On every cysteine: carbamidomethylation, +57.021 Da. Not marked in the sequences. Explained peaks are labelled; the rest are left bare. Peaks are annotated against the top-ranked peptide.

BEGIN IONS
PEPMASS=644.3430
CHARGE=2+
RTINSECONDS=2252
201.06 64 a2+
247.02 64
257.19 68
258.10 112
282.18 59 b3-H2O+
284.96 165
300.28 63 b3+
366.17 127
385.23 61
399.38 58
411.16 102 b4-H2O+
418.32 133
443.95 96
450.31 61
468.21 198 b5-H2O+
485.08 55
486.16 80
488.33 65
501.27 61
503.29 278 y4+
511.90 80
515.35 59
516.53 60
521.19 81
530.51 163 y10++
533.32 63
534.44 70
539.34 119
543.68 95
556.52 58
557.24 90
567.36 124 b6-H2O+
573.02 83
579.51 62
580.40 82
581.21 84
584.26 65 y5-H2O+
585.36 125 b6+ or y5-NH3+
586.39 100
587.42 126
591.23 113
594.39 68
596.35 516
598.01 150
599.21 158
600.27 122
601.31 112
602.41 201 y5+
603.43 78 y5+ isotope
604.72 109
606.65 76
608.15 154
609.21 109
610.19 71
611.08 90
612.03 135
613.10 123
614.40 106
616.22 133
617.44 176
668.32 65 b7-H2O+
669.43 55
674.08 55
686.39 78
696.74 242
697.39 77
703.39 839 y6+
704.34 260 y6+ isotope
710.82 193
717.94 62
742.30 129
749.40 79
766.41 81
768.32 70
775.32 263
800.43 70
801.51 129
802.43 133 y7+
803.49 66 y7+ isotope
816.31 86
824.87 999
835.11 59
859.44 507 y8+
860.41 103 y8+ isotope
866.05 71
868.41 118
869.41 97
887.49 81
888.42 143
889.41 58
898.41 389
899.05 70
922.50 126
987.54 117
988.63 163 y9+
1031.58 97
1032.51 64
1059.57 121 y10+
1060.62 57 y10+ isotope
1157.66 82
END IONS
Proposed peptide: EVAEGVTVEQVK
Reliability: 0.99
Alternative assignments: nothing close
Elemental formula: C55H94N14O21 | Theoretical neutral mass: 1286.6718 Da | Explained intensity: 29% | Organism: Trypanosoma cruzi | Precursor neutral mass: 1286.671 Da | Order not shown by the fragments: E1-V2, E9-K12

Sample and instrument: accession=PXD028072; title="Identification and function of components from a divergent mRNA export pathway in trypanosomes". The material is from Trypanosoma cruzi Dm28c. Experimental condition: strain: Dm28c; treatment: pull-down bait TcSub2. Peptides were produced with trypsin as the protease. Data acquired on LTQ Orbitrap XL ETD. Fragment m/z values are accurate only to about 0.5.